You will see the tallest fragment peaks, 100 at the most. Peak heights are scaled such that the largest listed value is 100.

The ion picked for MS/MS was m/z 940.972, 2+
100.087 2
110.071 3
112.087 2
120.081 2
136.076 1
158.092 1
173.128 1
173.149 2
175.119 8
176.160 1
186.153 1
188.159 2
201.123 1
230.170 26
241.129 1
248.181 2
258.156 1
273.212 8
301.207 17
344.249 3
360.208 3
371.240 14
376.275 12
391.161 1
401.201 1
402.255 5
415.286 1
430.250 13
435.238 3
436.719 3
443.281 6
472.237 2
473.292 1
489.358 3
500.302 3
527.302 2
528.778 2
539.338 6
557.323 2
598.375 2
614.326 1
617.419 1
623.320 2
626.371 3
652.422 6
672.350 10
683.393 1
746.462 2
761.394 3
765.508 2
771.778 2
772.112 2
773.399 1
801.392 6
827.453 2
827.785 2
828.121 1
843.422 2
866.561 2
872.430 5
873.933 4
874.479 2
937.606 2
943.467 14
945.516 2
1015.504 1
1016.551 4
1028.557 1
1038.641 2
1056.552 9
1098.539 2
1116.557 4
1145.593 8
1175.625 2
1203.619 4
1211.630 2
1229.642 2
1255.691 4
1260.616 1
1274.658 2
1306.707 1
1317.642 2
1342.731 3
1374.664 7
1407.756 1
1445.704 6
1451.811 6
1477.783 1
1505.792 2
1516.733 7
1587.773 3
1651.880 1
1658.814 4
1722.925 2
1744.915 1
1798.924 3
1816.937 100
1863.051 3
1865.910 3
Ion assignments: imm(R-NH3) = 112.087 | imm(F) = 120.081 | y1-NH3+ = 158.092 | y1+ = 175.119 | cleaved tag = 230.170 | y2-CH4SO+ = 258.156 | a1+ = 273.212 | b1+ = 301.207 | a2+ = 344.249 | y3-CH4SO+ = 371.240 | FAGD internal = 391.161 | a3+ = 415.286 | y3+ = 435.238 | b3+ = 443.281 | b4+ = 500.302 | b5+ = 557.323 | y6-CH4SO+ = 614.326 | b6+ = 672.350 | y7-CH4SO+ = 761.394 | a7+ = 773.399 | b7+ = 801.392 | b8+ = 872.430 | y8-CH4SO+ = 874.479 | b9+ = 943.467 | y9-CH4SO+ = 945.516 | y10-CH4SO+ = 1016.551 | a10+ = 1028.557 | b10+ = 1056.552 | y11-CH4SO+ = 1145.593 | a11+ = 1175.625 | b11+ = 1203.619 | y12-CH4SO+ = 1260.616 | b12+ = 1274.658 | y13-CH4SO+ = 1317.642 | y14-CH4SO+ = 1374.664 | y15-CH4SO+ = 1445.704 | y16-CH4SO+ = 1516.733
Possible peptides: {"[+229.1629]-AAAGGDEAAIFAGDLM[+15.9949]R": "99%"}
Matched intensity: 43% | Taxon: Staphylococcus aureus | Measured neutral mass: 1879.929 Da | Order taken from the database: G13-D14, L15-M16

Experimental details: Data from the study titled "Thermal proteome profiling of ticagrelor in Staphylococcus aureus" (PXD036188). The sample was taken from Staphylococcus aureus. Recorded for this sample: tmt mix: ticagrelor doses and temperatures (2D thermal proteome profiling). The proteins underwent trypsin digestion. Acquired on Q Exactive.